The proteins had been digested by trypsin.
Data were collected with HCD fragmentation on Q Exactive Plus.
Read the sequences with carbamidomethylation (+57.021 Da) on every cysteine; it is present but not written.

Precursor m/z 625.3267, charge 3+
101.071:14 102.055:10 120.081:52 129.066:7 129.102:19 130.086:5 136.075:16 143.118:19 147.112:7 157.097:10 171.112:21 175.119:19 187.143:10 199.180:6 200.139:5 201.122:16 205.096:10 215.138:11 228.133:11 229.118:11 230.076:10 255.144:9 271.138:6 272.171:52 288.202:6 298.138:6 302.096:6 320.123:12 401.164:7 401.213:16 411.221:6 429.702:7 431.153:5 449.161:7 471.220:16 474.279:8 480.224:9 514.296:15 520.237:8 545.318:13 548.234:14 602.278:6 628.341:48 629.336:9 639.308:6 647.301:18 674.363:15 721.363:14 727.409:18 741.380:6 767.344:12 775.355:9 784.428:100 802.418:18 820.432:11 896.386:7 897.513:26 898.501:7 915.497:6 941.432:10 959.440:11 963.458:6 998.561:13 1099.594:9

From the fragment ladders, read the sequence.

Precursor m/z 625.3267, charge 3+, neutral mass 1872.958 Da.

Take water plus a proton (19.018) as the start and read the y series from the C-terminus:
y1 175.119: +156.101 = R
y2 272.171: +97.052 = P
y3 401.213: +129.042 = E
y4 514.296: +113.083 = L/I
y5 628.341: +114.045 = N
y6 727.409: +99.068 = V
y7 784.428: +57.019 = G
y8 897.513: +113.085 = L/I
y9 998.561: +101.048 = T
Delta (MH+ - last y): 875.40 = an open gap

From a start of one proton (1.007), the b ions read from the N-terminal end:
b2 205.096: +204.089 = tentatively F + G, order unknown
b3 320.123: +115.027 = D
b4 449.161: +129.038 = E
b5 548.234: +99.073 = V
b6 647.301: +99.067 = V
b7 775.355: +128.054 = Q

b 775.355 plus y 998.561 differs from the neutral mass plus two protons by 101.06 = T

Result: {204.089}DEVVQTTLGVNLEPR, incomplete where a mass is shown. Read L as L or I.

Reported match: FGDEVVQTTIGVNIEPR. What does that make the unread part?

204.089 Da is FG, whose residues add up to 204.090.
Peptide mass: 1872.958 Da (calculated).

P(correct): 0.99
Annotated peaks: Imm-Q (101.071), Imm-E (102.055), Imm-F (120.081), GV-28 internal (129.102), IG-28 internal (143.118), GV internal (157.097), IG internal (171.112), y1 (175.119), TI-28 internal (187.143), VQ-28 internal (200.139), EV-28 internal (201.122), b2 (205.096), TI internal (215.138), VQ internal (228.133), EV internal (229.118), y2-17 (255.144), GVN internal (271.138), y2 (272.171), GDE internal (302.096), b3 (320.123), GDEV internal (401.164), y3 (401.213), b4-18 (431.153), b4 (449.161), y4 (514.296), a5 (520.237), b5 (548.234), y5 (628.341), b6 (647.301), y6 (727.409), b7 (775.355), y7 (784.428), y8 (897.513), b9-18 (959.440), y9 (998.561)